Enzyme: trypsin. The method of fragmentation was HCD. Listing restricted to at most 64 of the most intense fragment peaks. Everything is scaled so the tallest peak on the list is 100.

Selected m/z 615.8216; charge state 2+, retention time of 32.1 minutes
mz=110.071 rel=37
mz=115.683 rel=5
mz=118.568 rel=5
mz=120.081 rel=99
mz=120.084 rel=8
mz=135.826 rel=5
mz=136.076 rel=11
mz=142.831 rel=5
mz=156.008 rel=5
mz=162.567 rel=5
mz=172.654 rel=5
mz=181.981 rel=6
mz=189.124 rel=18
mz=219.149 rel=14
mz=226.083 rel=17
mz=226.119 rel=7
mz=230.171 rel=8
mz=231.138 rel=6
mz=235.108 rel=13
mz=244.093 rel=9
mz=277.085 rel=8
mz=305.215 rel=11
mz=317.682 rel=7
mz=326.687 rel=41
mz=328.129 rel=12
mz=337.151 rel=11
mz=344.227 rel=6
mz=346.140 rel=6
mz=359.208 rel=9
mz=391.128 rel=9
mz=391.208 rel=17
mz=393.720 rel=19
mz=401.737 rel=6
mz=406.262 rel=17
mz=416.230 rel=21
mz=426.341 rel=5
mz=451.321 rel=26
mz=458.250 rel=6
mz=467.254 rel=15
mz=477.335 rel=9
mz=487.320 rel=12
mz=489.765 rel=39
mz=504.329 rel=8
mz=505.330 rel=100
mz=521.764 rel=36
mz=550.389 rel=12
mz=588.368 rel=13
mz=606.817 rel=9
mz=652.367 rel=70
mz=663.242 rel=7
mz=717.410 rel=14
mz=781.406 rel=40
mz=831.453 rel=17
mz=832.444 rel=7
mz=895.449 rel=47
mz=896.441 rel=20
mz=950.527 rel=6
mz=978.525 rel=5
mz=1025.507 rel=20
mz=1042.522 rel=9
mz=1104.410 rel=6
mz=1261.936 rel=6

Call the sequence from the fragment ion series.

Taking the precursor at m/z 615.8216 with its charge of 2+, we get a neutral mass of 1229.629 Da.

b ladder, starting at 1.007 for a proton, read from the N-terminus:
b1 406.262: +405.255 = T with the terminal +304.21
b2 505.330: +99.068 = V
b3 652.367: +147.037 = M(+15.99)
b4 781.406: +129.039 = E
b5 895.449: +114.043 = N
b6 1042.522: +147.073 = F
Last b ion to MH+ minus water: 170.10 = perhaps A + V, or G + L/I (order unknown)

Sequence with mass gaps: [TMTpro]-TVM[Oxidation]ENF(170.10 Da).

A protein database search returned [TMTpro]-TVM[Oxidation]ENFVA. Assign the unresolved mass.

VA accounts for the 170.10 gap (calc. 170.106).
Whole peptide: calculated 1229.629 Da, measured 1229.629.

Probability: 99%
Peak assignments: 120.081 [F immonium], 189.124 [y(2)], 226.083 [int. EN-18], 244.093 [int. EN], 277.085 [int. M[Oxidation]E], 305.215 [cleaved tag], 391.128 [int. M[Oxidation]EN], 406.262 [b(1)], 477.335 [a(2)], 487.320 [b(2)-18], 505.330 [b(2)], 588.368 [b(3)-64], 606.817 [precursor-18^2], 652.367 [b(3)], 717.410 [b(4)-64], 781.406 [b(4)], 831.453 [b(5)-64], 895.449 [b(5)], 978.525 [b(6)-64], 1042.522 [b(6)]